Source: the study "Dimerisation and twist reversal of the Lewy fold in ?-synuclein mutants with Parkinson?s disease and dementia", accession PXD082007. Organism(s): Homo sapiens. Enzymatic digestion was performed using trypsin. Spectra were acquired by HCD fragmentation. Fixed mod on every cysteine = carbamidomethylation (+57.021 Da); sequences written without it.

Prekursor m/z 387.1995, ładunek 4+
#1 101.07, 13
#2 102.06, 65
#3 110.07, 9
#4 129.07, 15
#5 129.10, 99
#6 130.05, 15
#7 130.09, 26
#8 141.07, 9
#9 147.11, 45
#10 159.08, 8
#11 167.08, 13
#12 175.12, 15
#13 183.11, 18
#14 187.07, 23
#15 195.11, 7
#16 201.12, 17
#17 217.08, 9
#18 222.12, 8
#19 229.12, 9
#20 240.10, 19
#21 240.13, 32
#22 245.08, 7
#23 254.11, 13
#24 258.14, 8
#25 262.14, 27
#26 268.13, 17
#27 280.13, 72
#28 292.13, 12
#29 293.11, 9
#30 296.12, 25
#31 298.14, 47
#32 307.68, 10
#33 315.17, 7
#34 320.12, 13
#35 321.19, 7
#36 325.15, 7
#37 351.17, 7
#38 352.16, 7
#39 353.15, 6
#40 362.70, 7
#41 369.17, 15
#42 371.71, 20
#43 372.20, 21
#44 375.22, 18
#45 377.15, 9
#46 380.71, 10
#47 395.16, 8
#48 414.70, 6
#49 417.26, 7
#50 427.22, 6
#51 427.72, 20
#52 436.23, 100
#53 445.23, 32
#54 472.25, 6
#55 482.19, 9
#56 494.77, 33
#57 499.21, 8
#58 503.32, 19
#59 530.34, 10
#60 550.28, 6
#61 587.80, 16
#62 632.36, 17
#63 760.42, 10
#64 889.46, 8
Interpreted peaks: immonium Q 101.07 | immonium E 102.06 | y1-H2O 129.10 | y1-NH3 130.09 | y1 147.11 | y2 262.14 | y5-H2O(2+) 307.68 | int EKG 315.17 | y6-H2O(2+) 371.71 | y6-NH3(2+) 372.20 | y3 375.22 | y6(2+) 380.71 | y7-H2O(2+) 436.23 | y7(2+) 445.23 | y8(2+) 494.77 | y4 503.32 | y9-H2O(2+) 550.28 | y10(2+) 587.80 | y5 632.36 | y6 760.42 | y7 889.46
Peptide matches:
#1 NEKGEVEQEKLDK | 0.99
PTMs: none
Molecular formula: C64H108N18O26
Monoisotopic mass: 1544.7682 Da
Precursor error: +0.4 ppm
Intensity explained: 50%
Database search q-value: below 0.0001
Protein: Plasma membrane calcium-transporting ATPase 4 (ATP2B4, P23634)
Residues: 733-745